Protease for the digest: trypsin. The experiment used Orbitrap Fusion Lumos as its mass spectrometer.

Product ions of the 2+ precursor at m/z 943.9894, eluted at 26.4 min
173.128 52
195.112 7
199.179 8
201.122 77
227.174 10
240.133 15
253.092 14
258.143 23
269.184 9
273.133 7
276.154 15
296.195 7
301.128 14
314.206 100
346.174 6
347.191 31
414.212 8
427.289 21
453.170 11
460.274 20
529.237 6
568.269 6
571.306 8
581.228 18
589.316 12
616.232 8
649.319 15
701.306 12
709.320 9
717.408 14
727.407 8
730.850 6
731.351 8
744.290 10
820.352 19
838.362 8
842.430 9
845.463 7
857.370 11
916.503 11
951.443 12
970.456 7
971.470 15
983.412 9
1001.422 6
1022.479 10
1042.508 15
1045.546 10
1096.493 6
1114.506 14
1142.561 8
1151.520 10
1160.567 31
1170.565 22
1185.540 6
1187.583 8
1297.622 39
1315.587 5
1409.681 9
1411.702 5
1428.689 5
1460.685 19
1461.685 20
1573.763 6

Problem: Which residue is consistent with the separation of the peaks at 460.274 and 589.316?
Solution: Here the gap is 129.042, a match for glutamate (E) with its residue mass of 129.043.

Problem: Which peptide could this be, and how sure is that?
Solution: SIILYHDEAQKEIAEK
Estimated probability: 99%

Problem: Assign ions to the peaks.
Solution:
b_3 314.206
b_2 201.122
a_2 173.128
y_11 1297.622
y_10 1160.567
y_3 347.191
y_2-H2O 258.143
b_10 1170.565
b_4 427.289
y_12+i 1461.685
y_4 460.274
y_12 1460.685
b_8 971.470
y_2 276.154
y_11^2 649.319
b_9 1042.508
y_6 717.408
internal HD 253.092
internal YH 301.128
y_5 589.316
internal HDEA 453.170
y_8 916.503
internal II 227.174
y_9 1045.546
b_7 842.430
b_12-H2O 1409.681
y_10-H2O 1142.561
y_5-H2O 571.306
y_12^2+i 731.351
b_6 727.407
internal LYH 414.212
internal II-CO 199.179
b_3-H2O 296.195
y_7 845.463
internal YH-CO 273.133
y_13 1573.763
y_12^2 730.850
internal LYHD 529.237

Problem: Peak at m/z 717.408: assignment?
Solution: m/z 717.408 is labelled y_6, which refers to the last 6 residues (KEIAEK), charge 1+.

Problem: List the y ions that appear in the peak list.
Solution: y2, y3, y4, y5, y6, y7, y8, y9, y10, y11, y12 and y13.

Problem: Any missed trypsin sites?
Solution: Yes, 1; the enzyme did not cut after K11.